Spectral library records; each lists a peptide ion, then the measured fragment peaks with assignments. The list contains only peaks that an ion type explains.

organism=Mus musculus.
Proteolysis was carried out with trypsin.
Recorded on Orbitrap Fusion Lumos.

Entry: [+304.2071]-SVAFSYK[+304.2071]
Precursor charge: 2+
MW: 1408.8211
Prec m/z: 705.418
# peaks
(392.246 100) = b(1)|(562.351 90) = b(3)|(451.319 75) = y(1)|(491.314 72) = b(2)|(305.214 70) = tag ion
(701.414 52) = y(3)|(709.419 49) = b(4)|(614.382 37) = y(2)|(796.451 34) = b(5)|(848.482 30) = y(4)
(681.424 30) = a(4)|(919.518 27) = y(5)|(463.319 26) = a(2)|(364.251 21) = a(1)|(473.303 15) = b(2)-H2O
(136.075 14) = immonium Y|(1018.583 13) = y(6)|(778.441 12) = b(5)-H2O|(534.357 11) = a(3)|(120.080 11) = immonium F
(941.502 11) = b(6)-H2O|(959.512 9) = b(6)|(931.518 7) = a(6)
Assignment confidence: high, 99%

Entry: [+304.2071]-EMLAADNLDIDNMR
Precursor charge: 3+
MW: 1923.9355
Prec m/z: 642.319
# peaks
(565.297 100) = b(2)|(678.381 86) = b(3)|(763.339 62) = y(6)|(434.257 55) = b(1)|(749.418 49) = b(4)
(648.313 48) = y(5)|(420.202 40) = y(3)|(175.119 25) = y(1)|(535.229 25) = y(4)|(305.214 21) = tag ion
(935.481 20) = b(6)|(876.423 14) = y(7)|(990.466 13) = y(8)|(650.386 12) = a(3)|(230.077 11) = int. DN
(820.454 11) = b(5)|(1105.491 10) = y(9)|(537.302 9) = a(2)|(1049.524 8) = b(7)|(403.176 7) = y(3)-NH3
(973.439 7) = y(8)-NH3|(1088.465 7) = y(9)-NH3|(158.092 7) = y(1)-NH3|(201.123 6) = int. LD-CO|(746.312 6) = y(6)-NH3
(306.159 6) = y(2)|(1159.504 6) = y(10)-NH3|(301.114 6) = int. ADN|(1176.529 5) = y(10)|(406.262 5) = a(1)
(258.108 5) = int. AAD|(229.118 5) = int. LD|(343.161 5) = int. DNL|(289.133 5) = y(2)-NH3|(187.071 5) = int. AD
Assignment confidence: high, 99%

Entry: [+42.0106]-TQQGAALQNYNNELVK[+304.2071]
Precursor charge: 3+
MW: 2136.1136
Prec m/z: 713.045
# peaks
(451.319 100) = y(1)|(550.388 39) = y(2)|(457.203 25) = b(4)|(136.075 24) = immonium Y|(305.214 24) = tag ion
(254.113 17) = b(2)-H2O|(663.471 16) = y(3)|(528.240 8) = b(5)|(257.124 7) = int. QQ|(226.082 6) = int. NE-H2O
(439.193 5) = b(4)-H2O|(242.149 5) = int. LQ|(200.102 4) = int. GAA|(792.514 4) = y(4)|(358.135 3) = int. NNE
(599.281 3) = b(6)|(243.108 3) = int. QN|(400.181 3) = b(3)|(440.177 3) = b(4)-NH3|(244.092 3) = int. NE
(1020.597 3) = y(6)|(774.503 3) = y(4)-H2O|(906.553 3) = y(5)
Assignment confidence: high, 99%

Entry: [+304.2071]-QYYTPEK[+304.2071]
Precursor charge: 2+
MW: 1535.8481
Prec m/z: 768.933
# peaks
(433.272 100) = b(1)|(451.319 87) = y(1)|(305.214 70) = tag ion|(677.414 44) = y(3)|(405.278 39) = a(1)
(759.399 30) = b(3)|(596.335 23) = b(2)|(136.075 16) = immonium Y|(860.449 12) = b(4)|(731.403 11) = a(3)
(562.348 8) = y(2)-H2O
Assignment confidence: fairly high, 95%

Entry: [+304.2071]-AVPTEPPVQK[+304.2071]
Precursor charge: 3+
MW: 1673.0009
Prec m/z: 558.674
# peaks
(475.320 100) = b(2)|(872.552 76) = y(5)|(376.251 65) = b(1)|(451.320 48) = y(1)|(579.378 46) = y(2)
(775.499 46) = y(4)|(802.462 38) = b(5)|(169.133 23) = int. VP-CO|(562.351 20) = y(2)-NH3|(305.214 19) = tag ion
(678.446 18) = y(3)|(655.409 15) = b(4)-H2O|(673.419 14) = b(4)|(447.325 13) = a(2)|(197.128 11) = int. VP
(348.256 10) = a(1)|(774.467 10) = a(5)|(294.181 7) = int. PPV|(422.240 6) = int. PPVQ|(784.451 6) = b(5)-H2O
(325.185 5) = int. PVQ|(561.368 5) = y(2)-H2O|(195.113 5) = int. PP|(281.679 5) = y(2)-NH3²⁺|(290.193 3) = y(2)²⁺
Assignment confidence: high, 99%